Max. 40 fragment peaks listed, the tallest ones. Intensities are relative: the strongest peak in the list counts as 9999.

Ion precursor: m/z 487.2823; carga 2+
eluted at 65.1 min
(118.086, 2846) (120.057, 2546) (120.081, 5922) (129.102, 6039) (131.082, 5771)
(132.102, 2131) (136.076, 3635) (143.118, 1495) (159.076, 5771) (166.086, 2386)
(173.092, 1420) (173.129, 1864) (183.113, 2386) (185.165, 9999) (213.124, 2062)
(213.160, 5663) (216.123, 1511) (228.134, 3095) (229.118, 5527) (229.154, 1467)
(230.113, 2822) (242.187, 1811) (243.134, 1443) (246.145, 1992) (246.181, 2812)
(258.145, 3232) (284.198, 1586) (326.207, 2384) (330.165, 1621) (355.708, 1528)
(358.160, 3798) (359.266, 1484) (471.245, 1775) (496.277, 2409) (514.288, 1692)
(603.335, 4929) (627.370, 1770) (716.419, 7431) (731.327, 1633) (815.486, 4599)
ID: SAVLDELKV
Conf.: 99%
Modified residues: none | Mass error: +0.9 ppm | Cleavages seen: 6 of 8 | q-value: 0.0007 | Source protein: Carbamoyl-phosphate synthase [ammonia], mitochondrial (CPS1, P31327) | Location: 1093-1101 | Protein's organism: Homo sapiens | Observed mass: 972.550 Da | Order taken from the database: S1-A2, D5-E6
Ion assignments: 716.419 -> y6 | 131.082 -> a2 | 159.076 -> b2 | 603.335 -> y5 | 815.486 -> y7 | 358.160 -> int. LDE | 258.145 -> b3 | 118.086 -> y1 | 246.181 -> y2 | 471.245 -> int. LDEL | 284.198 -> int. AVL | 359.266 -> y3 | 229.154 -> y2-NH3

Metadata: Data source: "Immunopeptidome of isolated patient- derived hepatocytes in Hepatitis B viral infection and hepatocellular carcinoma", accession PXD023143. This one is from Homo sapiens. Recorded for this sample: extract: HLA-I bound peptides (immunoprecipitation). Enzyme: none (no digestion step). The fragmentation method was HCD, and the measurements were made on Orbitrap Fusion Lumos.